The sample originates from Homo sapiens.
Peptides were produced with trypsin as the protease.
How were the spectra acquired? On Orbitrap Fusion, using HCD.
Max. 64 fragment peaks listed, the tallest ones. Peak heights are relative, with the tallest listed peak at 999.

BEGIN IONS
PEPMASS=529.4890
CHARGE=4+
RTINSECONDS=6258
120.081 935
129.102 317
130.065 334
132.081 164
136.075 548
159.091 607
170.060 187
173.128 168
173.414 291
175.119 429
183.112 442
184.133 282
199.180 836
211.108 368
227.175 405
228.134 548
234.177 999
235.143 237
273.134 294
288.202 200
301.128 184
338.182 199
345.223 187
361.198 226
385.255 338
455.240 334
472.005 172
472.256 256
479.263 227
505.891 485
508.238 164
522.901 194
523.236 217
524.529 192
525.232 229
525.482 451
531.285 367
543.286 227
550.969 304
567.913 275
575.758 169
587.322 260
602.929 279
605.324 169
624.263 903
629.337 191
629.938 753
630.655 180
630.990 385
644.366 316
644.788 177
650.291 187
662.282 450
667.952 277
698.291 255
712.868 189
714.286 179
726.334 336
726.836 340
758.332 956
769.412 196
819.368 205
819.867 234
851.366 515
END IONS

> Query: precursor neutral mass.
2113.927 Da, calculated as (m/z − 1.00728) × 4.

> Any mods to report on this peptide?
The answer is yes: oxidation on M13.

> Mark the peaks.
175.119 = y1, 714.286 = y5, 575.758 = y8^2, 758.332 = y11^2, 505.891 = y11^3, 851.366 = y13^2, 567.913 = y13^3, 629.938 = y14^3, 667.952 = y15^3, 228.134 = b2, 644.788 = b10^2, 650.291 = y5-64, 726.334 = y11-64^2, 819.368 = y13-64^2, 211.108 = b2-17, 525.232 = parent-17^4, 136.075 = Y immonium, 159.091 = W immonium, 525.482 = parent-17^4 isotope, 726.836 = y11-64^2 isotope, 819.867 = y13-64^2 isotope

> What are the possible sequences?
LNWGEPMHWHLDM[Oxidation]YNR
Confidence: 0.98
Other contenders: none close